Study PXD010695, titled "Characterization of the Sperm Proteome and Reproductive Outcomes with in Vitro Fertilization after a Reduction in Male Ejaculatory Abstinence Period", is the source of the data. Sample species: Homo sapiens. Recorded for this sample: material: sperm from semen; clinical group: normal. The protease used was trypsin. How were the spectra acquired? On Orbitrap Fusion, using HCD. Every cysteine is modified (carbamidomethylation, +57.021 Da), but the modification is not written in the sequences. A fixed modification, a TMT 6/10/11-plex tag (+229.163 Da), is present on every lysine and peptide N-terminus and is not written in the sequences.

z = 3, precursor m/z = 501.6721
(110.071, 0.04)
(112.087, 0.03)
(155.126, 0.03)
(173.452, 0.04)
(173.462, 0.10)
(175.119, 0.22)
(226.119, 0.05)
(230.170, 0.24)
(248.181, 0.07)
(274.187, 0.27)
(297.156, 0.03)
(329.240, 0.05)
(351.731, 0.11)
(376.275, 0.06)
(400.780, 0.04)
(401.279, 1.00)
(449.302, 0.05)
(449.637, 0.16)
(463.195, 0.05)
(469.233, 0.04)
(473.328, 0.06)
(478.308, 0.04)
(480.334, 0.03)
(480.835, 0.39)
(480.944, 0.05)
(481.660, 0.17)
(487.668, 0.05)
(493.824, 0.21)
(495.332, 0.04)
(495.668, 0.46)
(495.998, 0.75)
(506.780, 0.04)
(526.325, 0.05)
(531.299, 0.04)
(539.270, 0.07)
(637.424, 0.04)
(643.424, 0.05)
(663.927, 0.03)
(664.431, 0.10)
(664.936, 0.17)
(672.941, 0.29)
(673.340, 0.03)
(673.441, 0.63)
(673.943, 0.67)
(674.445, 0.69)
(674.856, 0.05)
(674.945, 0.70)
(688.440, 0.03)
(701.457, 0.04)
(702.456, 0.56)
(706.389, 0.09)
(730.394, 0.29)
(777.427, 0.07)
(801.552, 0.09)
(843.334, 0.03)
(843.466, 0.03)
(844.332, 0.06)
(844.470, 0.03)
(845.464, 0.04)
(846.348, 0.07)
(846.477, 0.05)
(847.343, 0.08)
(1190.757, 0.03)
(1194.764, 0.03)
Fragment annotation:
175.119: y1
801.552: y5
401.279: y5++
702.456: b2
351.731: b2++
495.668: p-H2O+++
495.998: p-NH3+++
112.087: imm(R-NH3)
230.170: cleaved tag
Best hit: KDGLVKR 0.50; or other 0.50
Precursor neutral mass: 1501.994 Da